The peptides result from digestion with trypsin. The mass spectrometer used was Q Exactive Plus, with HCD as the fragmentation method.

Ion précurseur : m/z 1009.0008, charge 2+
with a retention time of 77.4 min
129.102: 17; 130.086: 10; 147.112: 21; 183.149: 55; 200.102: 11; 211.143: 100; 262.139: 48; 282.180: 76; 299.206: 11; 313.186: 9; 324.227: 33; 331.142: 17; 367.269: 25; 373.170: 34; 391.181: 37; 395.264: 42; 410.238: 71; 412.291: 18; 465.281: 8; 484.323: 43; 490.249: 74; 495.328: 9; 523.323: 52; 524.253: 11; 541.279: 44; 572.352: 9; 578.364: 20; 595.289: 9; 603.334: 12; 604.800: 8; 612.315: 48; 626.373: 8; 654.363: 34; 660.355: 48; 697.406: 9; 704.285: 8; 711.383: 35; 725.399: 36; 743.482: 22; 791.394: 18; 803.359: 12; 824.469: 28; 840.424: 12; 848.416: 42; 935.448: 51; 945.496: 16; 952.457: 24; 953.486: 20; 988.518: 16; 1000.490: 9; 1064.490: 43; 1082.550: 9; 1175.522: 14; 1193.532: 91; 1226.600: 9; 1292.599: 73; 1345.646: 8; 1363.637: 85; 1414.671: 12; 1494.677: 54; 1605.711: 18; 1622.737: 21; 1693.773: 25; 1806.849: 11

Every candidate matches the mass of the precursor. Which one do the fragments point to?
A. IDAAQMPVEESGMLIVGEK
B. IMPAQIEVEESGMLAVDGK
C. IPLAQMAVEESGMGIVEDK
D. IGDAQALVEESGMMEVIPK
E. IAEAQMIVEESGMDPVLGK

Answer: C
The matched b and y ions number 2 for A, 5 for B, 28 for C, 2 for D and 2 for E.

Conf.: 0.99
Identified fragments:
129.10 y1-H2O
130.09 y1-NH3
147.11 y1
183.15 a2
200.10 internal-AQ
211.14 b2
262.14 y2
282.18 internal-PLA
313.19 internal-LAQ
324.23 b3
331.14 internal-AQM
367.27 a4
373.17 y3-H2O
391.18 y3
395.26 b4
410.24 internal-PLAQ
490.25 y4
495.33 a5
523.32 b5
541.28 internal-PLAQM
603.33 y5
612.32 internal-PLAQMA
654.36 b6
660.36 y6
697.41 a7
725.40 b7
791.39 y7
803.36 y15-NH3(2+)
824.47 b8
848.42 y8
935.45 y9
952.46 y18(2+)
1000.49 p-NH3(2+)
1064.49 y10
1082.55 b10
1175.52 y11-H2O
1193.53 y11
1226.60 b12
1292.60 y12
1363.64 y13
1414.67 b14
1494.68 y14
1605.71 y15-NH3
1622.74 y15
1693.77 y16
1806.85 y17